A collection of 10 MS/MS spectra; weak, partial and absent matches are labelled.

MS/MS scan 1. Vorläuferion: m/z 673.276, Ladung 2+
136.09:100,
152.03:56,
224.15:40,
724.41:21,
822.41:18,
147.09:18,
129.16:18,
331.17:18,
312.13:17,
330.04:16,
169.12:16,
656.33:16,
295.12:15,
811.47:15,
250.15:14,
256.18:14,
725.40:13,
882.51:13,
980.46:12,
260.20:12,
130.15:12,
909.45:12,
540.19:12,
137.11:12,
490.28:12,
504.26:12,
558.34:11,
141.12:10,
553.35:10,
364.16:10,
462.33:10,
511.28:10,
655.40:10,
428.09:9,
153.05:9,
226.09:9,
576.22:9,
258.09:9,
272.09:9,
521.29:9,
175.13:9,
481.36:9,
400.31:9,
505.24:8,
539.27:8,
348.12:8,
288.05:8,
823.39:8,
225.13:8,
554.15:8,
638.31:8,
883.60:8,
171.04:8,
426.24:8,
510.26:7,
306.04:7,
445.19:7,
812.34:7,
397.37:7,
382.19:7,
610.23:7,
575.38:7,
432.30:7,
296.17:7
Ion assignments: 129.16 y1-H2O | 147.09 y1 | 171.04 b2-H3PO4 | 331.17 y3 | 348.12 b3-H2O | 400.31 y4-H3PO4 | 426.24 b5-H3PO4 | 539.27 y10^2+ | 724.41 y7-H3PO4 | 811.47 y8-H3PO4 | 812.34 y8-H3PO4 isotope | 822.41 y7 | 823.39 y7 isotope | 882.51 y9-H3PO4 | 883.60 y9-H3PO4 isotope | 909.45 y8 | 980.46 y9
Peptide call: ST[Phospho]PASPVQS[Phospho]PSK
Estimated confidence: 0.55
Could also be: S[Phospho]TPASPVQS[Phospho]PSK 0.40
The fragments leave the site open.
From protein: Beta-adducin (Add2, Q9QYB8); Position in protein: 598-609; Protein's organism: Mus musculus

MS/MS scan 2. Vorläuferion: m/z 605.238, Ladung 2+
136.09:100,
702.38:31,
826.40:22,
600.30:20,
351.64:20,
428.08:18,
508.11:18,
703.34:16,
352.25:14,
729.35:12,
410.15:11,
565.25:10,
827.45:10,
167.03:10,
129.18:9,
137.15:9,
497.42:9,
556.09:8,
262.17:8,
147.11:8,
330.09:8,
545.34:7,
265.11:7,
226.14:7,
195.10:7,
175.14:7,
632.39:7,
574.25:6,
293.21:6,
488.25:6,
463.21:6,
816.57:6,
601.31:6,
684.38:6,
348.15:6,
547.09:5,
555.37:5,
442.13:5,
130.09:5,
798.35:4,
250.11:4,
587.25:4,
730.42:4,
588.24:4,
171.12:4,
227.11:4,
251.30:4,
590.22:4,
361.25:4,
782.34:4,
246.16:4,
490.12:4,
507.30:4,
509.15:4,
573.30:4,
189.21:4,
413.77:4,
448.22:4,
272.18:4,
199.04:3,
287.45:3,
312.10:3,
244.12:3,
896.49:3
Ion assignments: nothing assigned
Peptide call: not identified

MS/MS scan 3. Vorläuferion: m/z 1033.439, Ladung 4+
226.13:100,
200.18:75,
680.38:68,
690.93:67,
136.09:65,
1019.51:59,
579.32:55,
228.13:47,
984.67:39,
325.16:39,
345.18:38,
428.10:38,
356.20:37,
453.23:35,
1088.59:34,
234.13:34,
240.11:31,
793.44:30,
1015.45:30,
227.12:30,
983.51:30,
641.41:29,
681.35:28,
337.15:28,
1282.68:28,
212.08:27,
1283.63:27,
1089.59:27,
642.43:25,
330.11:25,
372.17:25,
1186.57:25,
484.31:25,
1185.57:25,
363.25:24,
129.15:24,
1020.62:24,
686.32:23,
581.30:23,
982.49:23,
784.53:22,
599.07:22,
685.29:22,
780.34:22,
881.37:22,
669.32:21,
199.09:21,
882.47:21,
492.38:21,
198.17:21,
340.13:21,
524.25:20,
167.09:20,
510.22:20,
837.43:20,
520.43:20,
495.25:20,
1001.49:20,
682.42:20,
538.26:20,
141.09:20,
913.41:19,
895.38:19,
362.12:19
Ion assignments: nothing assigned
Peptide call: no peptide assigned

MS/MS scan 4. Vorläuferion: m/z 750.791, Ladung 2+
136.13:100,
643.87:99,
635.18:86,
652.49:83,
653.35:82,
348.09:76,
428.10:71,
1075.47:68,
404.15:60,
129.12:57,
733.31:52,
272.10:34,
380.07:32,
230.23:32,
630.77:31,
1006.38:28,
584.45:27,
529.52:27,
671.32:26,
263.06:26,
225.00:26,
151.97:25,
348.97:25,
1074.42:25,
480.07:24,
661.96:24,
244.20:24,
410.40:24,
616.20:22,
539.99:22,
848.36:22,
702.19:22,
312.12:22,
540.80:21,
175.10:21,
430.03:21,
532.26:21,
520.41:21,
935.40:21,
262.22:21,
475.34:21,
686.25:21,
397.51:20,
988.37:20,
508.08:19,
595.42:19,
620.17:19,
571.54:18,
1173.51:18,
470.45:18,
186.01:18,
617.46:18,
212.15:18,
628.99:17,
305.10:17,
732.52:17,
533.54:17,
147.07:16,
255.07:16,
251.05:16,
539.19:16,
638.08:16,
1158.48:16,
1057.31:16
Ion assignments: 175.10 y1 | 212.15 b2-H2O | 230.23 b2 | 244.20 y2-H2O | 262.22 y2 | 380.07 b3-NH3 | 532.26 y5-H3PO4 | 848.36 y9-H3PO4 | 935.40 y10-H3PO4 | 1006.38 y11-H3PO4 | 1173.51 y12-H3PO4
Peptide call: KTS[Phospho]ASSASAS[Phospho]NSSR
Estimated confidence: 0.35
Could also be: KTS[Phospho]ASSASASNS[Phospho]SR 0.25; KTS[Phospho]ASSAS[Phospho]ASNSSR 0.10; KTS[Phospho]ASSASASNSS[Phospho]R 0.05; another sequence or form 0.25
The fragments leave the site open.

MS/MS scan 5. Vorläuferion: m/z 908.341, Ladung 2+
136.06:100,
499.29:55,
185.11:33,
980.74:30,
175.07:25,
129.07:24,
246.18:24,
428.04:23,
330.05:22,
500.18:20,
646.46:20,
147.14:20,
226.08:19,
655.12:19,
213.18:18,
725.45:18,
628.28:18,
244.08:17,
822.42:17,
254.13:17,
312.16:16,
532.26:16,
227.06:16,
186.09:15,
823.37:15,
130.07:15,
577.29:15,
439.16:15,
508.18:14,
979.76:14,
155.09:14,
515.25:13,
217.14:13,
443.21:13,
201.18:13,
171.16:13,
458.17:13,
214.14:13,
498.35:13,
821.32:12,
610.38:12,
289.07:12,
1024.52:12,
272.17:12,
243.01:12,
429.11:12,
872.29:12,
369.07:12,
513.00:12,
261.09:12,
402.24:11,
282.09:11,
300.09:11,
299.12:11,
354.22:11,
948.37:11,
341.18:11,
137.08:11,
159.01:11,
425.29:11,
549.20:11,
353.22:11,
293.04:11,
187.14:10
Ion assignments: 129.07 y1-H2O | 147.14 y1 | 185.11 a2 | 213.18 b2 | 246.18 y2 | 272.17 a3 | 282.09 b3-H2O | 300.09 b3 | 402.24 y4 | 439.16 a4 | 499.29 y5 | 500.18 y5 isotope | 610.38 y6-H2O | 628.28 y6 | 872.29 y8
Peptide call: VLSS[Phospho]T[Phospho]S[Phospho]EEDEPGVVK
Estimated confidence: 0.55
Could also be: VLS[Phospho]ST[Phospho]S[Phospho]EEDEPGVVK 0.25; VLS[Phospho]S[Phospho]TS[Phospho]EEDEPGVVK 0.10; VLS[Phospho]S[Phospho]T[Phospho]SEEDEPGVVK 0.05
The fragments leave the site open.
From protein: Nuclear receptor coactivator 7 (Ncoa7, Q6DFV7); Position in protein: 209-223; Protein's organism: Mus musculus

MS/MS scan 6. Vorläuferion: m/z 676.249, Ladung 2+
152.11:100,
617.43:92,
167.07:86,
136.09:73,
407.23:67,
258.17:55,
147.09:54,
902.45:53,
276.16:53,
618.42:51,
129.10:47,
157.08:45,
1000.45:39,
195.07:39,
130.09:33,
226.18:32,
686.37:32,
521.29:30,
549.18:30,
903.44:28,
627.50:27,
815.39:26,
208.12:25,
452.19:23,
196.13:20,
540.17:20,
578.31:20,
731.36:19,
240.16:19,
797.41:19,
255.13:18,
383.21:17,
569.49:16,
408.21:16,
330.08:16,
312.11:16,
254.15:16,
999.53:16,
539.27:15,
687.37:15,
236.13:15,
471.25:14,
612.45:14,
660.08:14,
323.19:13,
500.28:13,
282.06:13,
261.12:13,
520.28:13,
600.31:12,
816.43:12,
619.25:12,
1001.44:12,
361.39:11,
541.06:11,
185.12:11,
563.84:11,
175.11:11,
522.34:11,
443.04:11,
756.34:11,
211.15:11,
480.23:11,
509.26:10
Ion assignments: 129.10 y1-H2O | 147.09 y1 | 157.08 b2-H3PO4 | 254.15 b3-H3PO4 | 255.13 b2 | 276.16 y2 | 407.23 y3 | 408.21 y3 isotope | 520.28 y4 | 540.17 a5 or y9-H2O^2+ | 549.18 y9^2+ | 600.31 y5-NH3 | 617.43 y5 | 627.50 p-H3PO4^2+ | 686.37 y6-H3PO4 | 687.37 y6-H3PO4 isotope | 815.39 y7-H3PO4 | 816.43 y7-H3PO4 isotope | 902.45 y8-H3PO4 | 903.44 y8-H3PO4 isotope | 999.53 y9-H3PO4 | 1000.45 y8 | 1001.44 y8 isotope
Peptide call: SS[Phospho]PSES[Phospho]PLMEK
Estimated confidence: 0.80
Could also be: S[Phospho]SPSES[Phospho]PLMEK 0.15
The fragments leave the site open.
From protein: Sodium-dependent phosphate transporter 1 (Slc20a1, Q61609); Position in protein: 268-278; Protein's organism: Mus musculus

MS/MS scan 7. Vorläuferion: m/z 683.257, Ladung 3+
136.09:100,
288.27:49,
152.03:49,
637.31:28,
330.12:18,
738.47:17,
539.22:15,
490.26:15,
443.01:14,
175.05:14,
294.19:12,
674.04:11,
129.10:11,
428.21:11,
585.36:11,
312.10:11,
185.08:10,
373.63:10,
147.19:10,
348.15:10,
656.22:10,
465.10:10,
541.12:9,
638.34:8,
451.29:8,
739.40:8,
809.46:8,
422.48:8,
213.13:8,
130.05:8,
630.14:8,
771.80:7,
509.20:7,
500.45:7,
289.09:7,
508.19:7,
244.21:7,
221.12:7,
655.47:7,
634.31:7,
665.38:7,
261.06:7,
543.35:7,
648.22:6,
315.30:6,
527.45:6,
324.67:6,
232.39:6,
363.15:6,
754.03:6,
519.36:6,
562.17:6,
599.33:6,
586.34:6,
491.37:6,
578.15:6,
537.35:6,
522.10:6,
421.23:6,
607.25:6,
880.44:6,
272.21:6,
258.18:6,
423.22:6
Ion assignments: 129.10 a1 | 175.05 y1 | 288.27 y2 | 294.19 b2 | 363.15 b3-H3PO4 | 373.63 b6-H3PO4^2+ | 490.26 y4 | 491.37 y4 isotope | 562.17 b4 | 637.31 y5 | 638.34 y5 isotope | 738.47 y6 | 739.40 y6 isotope | 809.46 y7
Peptide call: RHS[Phospho]TS[Phospho]DLS[Phospho]DATFSDIR
Estimated confidence: 0.55
Could also be: RHS[Phospho]T[Phospho]SDLS[Phospho]DATFSDIR 0.20; RHST[Phospho]S[Phospho]DLS[Phospho]DATFSDIR 0.20
The fragments leave the site open.
From protein: Rho GTPase-activating protein 23 (Arhgap23, Q69ZH9); Position in protein: 671-686; Protein's organism: Mus musculus

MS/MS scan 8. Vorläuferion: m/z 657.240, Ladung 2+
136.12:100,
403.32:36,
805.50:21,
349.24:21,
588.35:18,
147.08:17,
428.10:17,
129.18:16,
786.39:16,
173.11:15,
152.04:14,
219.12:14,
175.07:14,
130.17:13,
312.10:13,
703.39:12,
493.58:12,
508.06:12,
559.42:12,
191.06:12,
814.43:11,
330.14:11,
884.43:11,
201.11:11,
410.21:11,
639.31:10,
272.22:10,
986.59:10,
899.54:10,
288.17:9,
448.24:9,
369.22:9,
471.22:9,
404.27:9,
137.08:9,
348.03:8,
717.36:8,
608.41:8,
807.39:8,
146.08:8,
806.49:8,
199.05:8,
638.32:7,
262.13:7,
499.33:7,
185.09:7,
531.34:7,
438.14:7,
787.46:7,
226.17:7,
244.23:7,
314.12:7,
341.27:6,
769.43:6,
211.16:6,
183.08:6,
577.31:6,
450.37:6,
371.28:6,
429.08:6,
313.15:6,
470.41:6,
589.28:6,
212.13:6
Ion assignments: 129.18 y1-H2O | 147.08 y1 | 191.06 a2 | 201.11 b2-H2O | 219.12 b2 | 244.23 y2-H2O | 262.13 y2 | 314.12 b3-H2O | 349.24 y3 | 448.24 y4 | 471.22 a4 | 531.34 y5-H3PO4 | 588.35 y6-H3PO4 | 589.28 y6-H3PO4 isotope | 608.41 p-H3PO4^2+ | 717.36 y7-H3PO4 | 884.43 y8-H3PO4
Peptide call: MSIS[Phospho]EGT[Phospho]VSDK
Estimated confidence: 0.60
Could also be: MS[Phospho]IS[Phospho]EGTVSDK 0.20; MS[Phospho]ISEGT[Phospho]VSDK 0.15
The fragments leave the site open.
From protein: Microtubule-associated protein 1B (Map1b, P14873); Position in protein: 1515-1525; Protein's organism: Mus musculus

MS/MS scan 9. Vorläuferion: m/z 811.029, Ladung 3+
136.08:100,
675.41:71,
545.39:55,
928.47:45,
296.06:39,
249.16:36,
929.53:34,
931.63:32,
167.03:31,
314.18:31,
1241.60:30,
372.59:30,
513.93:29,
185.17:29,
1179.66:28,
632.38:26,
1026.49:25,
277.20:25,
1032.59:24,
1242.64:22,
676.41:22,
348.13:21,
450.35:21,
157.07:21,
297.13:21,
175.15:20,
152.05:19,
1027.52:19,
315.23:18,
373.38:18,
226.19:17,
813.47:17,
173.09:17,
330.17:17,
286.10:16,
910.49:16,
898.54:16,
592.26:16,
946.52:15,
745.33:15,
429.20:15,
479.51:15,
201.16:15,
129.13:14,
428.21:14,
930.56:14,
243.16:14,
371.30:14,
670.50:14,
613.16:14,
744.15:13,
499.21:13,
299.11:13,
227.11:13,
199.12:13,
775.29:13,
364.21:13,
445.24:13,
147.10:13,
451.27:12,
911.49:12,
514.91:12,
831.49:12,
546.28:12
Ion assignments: 136.08 Y immonium | 157.07 y1-H2O | 175.15 y1 | 249.16 a2 | 277.20 b2 | 330.17 b3-H2O | 348.13 b3 | 450.35 y4 | 513.93 y9^2+ | 592.26 b5 | 670.50 y12^2+ | 675.41 y6 | 676.41 y6 isotope | 775.29 b7-H2O | 831.49 y8-H3PO4 | 928.47 y9-H3PO4 | 1026.49 y9 | 1027.52 y9 isotope | 1241.60 y12-H3PO4
Peptide call: YLAEDSNISVPSEPSS[Phospho]PQSSTR
Estimated confidence: 0.90
Could also be: YLAEDSNISVPSEPS[Phospho]SPQSSTR 0.05
The fragments leave the site open.
From protein: Serine/threonine-protein kinase PRP4 homolog (Prp4k, Q61136); Position in protein: 554-575; Protein's organism: Mus musculus

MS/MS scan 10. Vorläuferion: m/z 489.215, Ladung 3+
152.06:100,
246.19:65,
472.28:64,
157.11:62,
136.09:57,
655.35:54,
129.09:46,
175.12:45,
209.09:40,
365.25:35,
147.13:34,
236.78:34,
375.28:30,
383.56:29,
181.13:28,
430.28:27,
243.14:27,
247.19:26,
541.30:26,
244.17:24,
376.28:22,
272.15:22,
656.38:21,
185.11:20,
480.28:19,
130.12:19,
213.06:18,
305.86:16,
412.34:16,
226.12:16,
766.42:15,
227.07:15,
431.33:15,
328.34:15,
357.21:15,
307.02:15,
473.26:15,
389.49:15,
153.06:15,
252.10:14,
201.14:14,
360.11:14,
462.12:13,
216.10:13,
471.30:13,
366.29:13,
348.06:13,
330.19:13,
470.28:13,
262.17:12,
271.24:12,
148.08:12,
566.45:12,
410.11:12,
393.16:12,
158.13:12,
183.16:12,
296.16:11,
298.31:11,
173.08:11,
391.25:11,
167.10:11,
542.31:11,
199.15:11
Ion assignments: 157.11 y1-H2O | 175.12 y1 | 199.15 a2 | 209.09 b2-H2O | 236.78 y4^2+ | 246.19 y2 | 298.31 b3 | 357.21 b7^2+ or y3-H2O | 375.28 y3 | 472.28 y4 | 473.26 y4 isotope | 480.28 b5-H2O | 541.30 y5-H3PO4 | 542.31 y5-H3PO4 isotope
Peptide call: EPAISSQNS[Phospho]PEAR
Estimated confidence: 0.90
Could also be: EPAIS[Phospho]SQNSPEAR 0.05
The fragments leave the site open.
From protein: Transcription elongation factor A protein 1 (Tcea1, P10711); Position in protein: 92-104; Protein's organism: Mus musculus

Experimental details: Sample species: Mus musculus. MS used: Orbitrap Fusion Lumos. Fragment tolerance: 0.5 m/z.